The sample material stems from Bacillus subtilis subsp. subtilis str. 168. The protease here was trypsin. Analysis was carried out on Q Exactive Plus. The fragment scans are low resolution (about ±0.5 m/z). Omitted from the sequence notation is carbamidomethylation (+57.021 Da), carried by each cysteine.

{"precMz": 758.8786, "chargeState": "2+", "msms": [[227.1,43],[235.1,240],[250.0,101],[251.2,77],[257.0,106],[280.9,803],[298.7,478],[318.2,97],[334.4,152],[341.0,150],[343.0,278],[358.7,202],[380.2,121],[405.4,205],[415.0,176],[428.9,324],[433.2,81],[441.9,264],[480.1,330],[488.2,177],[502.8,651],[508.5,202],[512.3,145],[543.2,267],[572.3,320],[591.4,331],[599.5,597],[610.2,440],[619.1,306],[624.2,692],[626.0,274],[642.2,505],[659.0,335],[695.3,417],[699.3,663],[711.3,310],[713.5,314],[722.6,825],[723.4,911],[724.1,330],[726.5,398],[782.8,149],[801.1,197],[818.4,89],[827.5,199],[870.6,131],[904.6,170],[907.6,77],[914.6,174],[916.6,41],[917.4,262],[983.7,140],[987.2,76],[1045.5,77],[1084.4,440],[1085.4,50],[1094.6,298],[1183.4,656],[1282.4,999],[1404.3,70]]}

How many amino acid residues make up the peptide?
Length: 14 residues.

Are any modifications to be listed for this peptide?
No.

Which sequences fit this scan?
1. EVNQEVQSGLVVTD, probability 0.98

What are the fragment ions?
235.1: y2 | 343.0: b3 | 415.0: y4-H2O | 433.2: y4 | 699.3: b6 | 818.4: y8 | 827.5: b7 | 917.4: y9 | 1084.4: b10 | 1085.4: b10 13C | 1183.4: b11 | 1282.4: b12

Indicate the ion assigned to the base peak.
The signal at m/z 1282.4 is annotated b12: the first 12 residues (EVNQEVQSGLVV), charge 1+.

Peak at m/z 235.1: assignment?
For m/z 235.1, the assignment is y2: the last 2 residues (TD), charge 1+.